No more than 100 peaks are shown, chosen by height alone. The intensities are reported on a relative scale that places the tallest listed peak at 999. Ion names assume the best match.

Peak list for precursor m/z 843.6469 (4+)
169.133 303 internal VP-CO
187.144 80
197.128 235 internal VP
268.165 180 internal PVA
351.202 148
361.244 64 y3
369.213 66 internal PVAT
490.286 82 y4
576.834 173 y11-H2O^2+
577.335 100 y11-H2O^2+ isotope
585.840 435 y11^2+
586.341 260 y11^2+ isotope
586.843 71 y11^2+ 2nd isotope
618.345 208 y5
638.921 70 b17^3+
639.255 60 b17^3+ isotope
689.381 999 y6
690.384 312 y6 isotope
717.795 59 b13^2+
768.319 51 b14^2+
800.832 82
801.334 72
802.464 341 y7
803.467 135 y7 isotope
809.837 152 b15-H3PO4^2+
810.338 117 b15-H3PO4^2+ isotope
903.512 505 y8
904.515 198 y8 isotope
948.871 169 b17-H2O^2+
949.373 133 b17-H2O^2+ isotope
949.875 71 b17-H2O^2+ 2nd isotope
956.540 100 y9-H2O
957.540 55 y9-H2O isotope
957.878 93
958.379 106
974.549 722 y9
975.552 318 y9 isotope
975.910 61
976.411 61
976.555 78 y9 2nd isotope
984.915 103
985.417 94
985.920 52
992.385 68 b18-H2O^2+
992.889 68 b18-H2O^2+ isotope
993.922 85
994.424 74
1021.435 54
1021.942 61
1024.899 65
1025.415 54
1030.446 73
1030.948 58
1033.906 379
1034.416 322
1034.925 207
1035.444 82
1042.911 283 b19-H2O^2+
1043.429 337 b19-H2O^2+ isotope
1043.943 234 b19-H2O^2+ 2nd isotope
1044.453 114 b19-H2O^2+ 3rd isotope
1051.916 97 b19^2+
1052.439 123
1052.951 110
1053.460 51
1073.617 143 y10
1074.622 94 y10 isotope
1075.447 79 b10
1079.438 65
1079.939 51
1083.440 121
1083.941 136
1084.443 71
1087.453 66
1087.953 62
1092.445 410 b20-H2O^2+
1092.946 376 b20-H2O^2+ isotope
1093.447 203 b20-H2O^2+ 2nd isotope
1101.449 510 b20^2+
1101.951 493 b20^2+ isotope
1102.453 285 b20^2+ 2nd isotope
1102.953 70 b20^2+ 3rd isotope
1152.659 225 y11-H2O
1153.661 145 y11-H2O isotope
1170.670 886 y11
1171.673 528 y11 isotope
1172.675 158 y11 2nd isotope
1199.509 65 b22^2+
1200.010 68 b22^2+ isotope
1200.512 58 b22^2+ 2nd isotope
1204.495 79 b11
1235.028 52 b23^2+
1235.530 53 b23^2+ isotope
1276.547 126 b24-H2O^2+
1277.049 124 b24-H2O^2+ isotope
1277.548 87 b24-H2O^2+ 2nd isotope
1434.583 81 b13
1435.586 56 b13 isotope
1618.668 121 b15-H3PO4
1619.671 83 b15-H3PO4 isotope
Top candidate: KKGSGEDDEEETETT[Phospho]PTSTVPVATIAQETLK (98%)
Modifications: phosphorylation on T15 | Elemental formula: C137H228N35O61P | Theoretical neutral mass: 3370.5553 Da | Mass error: +1.0 ppm | Share of listed intensity explained: 80% | Cleavages seen: 15 of 30 | Order not fixed by the main ion series: K1-E10, T12-E13, T15-T17, S18-T19, T29-K31

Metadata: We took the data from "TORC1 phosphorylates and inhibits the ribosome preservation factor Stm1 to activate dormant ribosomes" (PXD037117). Organisms in this study: Saccharomyces cerevisiae and Homo sapiens. Recorded for this sample: extract: phosphopeptides (Fe(III)-IMAC enrichment). Note that the instrument was Orbitrap Fusion Lumos.